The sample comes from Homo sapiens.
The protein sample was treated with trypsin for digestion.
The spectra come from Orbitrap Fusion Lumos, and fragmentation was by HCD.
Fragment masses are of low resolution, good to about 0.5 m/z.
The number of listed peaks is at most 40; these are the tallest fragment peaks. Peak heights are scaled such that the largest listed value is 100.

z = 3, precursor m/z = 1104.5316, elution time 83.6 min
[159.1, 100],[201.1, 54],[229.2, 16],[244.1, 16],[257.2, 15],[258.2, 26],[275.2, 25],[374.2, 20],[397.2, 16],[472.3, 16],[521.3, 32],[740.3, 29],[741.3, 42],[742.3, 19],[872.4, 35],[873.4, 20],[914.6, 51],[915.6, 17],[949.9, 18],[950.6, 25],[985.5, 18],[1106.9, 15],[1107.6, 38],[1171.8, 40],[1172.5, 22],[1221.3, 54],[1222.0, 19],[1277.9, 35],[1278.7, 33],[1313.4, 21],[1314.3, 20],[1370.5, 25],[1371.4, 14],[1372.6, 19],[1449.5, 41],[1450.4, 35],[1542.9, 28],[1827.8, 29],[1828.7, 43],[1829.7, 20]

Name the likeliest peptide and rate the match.
1. EVWGTNALVEWQAPKDDGNSEIMGYFVQK	near certain

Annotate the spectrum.
159.1 [imm W], 201.1 [a(2)+], 229.2 [b(2)+], 257.2 [y(2)-H2O+], 258.2 [y(2)-NH3+], 275.2 [y(2)+], 374.2 [y(3)+], 397.2 [b(3)-H2O+], 472.3 [b(4)+], 521.3 [y(4)+], 740.3 [b(7)-H2O+], 741.3 [y(6)+], 742.3 [y(6)+ isotope], 872.4 [y(7)+], 873.4 [y(7)+ isotope], 914.6 [y(16)++], 949.9 [y(17)++], 985.5 [y(8)+], 1106.9 [y(19)++], 1171.8 [y(20)++], 1221.3 [y(21)++], 1277.9 [y(22)++], 1313.4 [y(23)++], 1370.5 [y(24)++], 1372.6 [y(12)+], 1449.5 [y(26)++], 1827.8 [y(16)+]